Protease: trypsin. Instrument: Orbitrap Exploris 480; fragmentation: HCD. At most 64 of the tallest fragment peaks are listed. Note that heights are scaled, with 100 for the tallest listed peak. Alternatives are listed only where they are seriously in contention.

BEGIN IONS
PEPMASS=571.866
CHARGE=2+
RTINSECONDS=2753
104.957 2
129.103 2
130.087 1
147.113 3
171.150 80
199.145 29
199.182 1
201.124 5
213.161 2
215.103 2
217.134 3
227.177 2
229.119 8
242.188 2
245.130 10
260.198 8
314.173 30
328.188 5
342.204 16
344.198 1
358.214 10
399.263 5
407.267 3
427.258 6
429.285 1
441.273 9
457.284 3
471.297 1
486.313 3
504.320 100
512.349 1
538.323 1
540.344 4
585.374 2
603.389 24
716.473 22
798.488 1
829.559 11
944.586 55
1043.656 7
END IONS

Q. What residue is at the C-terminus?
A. K, that is, lysine.

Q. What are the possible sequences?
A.
- VVDLLVPFLK (0.99)

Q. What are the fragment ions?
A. 129.103 = y1-H2O, 130.087 = y1-NH3, 147.113 = y1, 171.150 = a2, 199.145 = b2, 199.182 = internal LL-CO, 201.124 = internal DL-CO, 213.161 = internal LV, 215.103 = internal VD, 217.134 = internal PF-CO, 227.177 = internal LL, 229.119 = internal DL, 242.188 = y2-H2O, 245.130 = internal PF, 260.198 = y2, 314.173 = b3, 328.188 = internal VDL, 342.204 = internal DLL, 344.198 = internal VPF, 358.214 = internal PFL, 399.263 = a4, 407.267 = y3, 427.258 = b4, 441.273 = internal VDLL, 457.284 = internal LVPF, 486.313 = y4-H2O, 504.320 = y4, 512.349 = a5, 540.344 = b5, 603.389 = y5, 716.473 = y6, 829.559 = y7, 944.586 = y8, 1043.656 = y9

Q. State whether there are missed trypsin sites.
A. Count: 0.

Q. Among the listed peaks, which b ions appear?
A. b2, b3, b4 and b5.

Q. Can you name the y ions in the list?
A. y1, y2, y3, y4, y5, y6, y7, y8 and y9.

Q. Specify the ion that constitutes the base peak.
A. For m/z 504.320, the assignment is y4: the last 4 residues (PFLK), charge 1+.